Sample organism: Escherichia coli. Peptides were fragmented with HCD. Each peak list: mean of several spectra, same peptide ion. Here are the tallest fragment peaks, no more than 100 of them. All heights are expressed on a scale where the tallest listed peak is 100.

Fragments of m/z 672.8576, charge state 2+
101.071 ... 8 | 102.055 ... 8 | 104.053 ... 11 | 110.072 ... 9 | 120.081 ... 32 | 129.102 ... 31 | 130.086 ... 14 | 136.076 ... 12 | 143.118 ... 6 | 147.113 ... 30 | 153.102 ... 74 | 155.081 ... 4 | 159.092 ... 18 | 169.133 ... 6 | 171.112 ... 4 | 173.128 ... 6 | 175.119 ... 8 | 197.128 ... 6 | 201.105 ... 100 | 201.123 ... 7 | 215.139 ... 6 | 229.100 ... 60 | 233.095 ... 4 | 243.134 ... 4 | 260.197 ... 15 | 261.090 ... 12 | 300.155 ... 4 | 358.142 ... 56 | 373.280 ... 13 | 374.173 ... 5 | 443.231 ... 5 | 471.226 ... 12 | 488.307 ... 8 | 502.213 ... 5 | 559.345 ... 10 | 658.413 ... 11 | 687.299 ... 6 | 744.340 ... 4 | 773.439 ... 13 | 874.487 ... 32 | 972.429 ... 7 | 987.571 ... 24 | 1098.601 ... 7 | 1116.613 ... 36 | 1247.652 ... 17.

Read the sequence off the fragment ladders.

With a charge of 2+, the precursor at m/z 672.8576 amounts to 1343.701 Da as a neutral molecule.

y ladder, read from the C-terminal end, beginning with water plus a proton (19.018):
y1 147.113: +128.095 = K
y2 260.197: +113.084 = L/I
y3 373.280: +113.083 = L/I
y4 488.307: +115.027 = D
y5 559.345: +71.038 = A
y6 658.413: +99.068 = V
y7 773.439: +115.026 = D
y8 874.487: +101.048 = T
y9 987.571: +113.084 = L/I
y10 1116.613: +129.042 = E
y11 1247.652: +131.039 = M
MH+ minus the last y ion: 97.06 = P

For the b series, read from the N-terminus and start from a proton (1.007):
b2 229.100: +228.093 = possibly D + L/I, or E + V, or M + P, or N + N (order not shown)
b3 358.142: +129.042 = E
b4 471.226: +113.084 = L/I
b6 687.299: +216.073 = possibly D + T, or E + S (order not shown)
b(n) 972.429: +285.130 = possibly E + R, or V + W (order not shown)
Step from the last b ion to MH+ less water: 354.27 = residues not identified by this step

The matched peptide reads PMELTDVADLLK and has a calculated mass of 1343.701 Da. Note that the steps do not separate L from I.

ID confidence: 0.99
What each peak is: 102.06 imm(E) | 104.05 imm(M) | 129.10 y1-H2O | 130.09 y1-NH3 | 143.12 int VA-CO | 147.11 y1 | 171.11 int VA | 197.13 int LT-H2O | 201.11 a2 | 215.14 int LT | 229.10 b2 | 233.10 int ME-CO | 243.13 int EL | 260.20 y2 | 261.09 int ME | 300.16 int ADL | 358.14 b3 | 373.28 y3 | 374.17 int MEL | 443.23 a4 | 471.23 b4 | 488.31 y4 | 559.35 y5 | 658.41 y6 | 687.30 b6 | 773.44 y7 | 874.49 y8 | 972.43 b9 | 987.57 y9 | 1098.60 y10-H2O | 1116.61 y10 | 1247.65 y11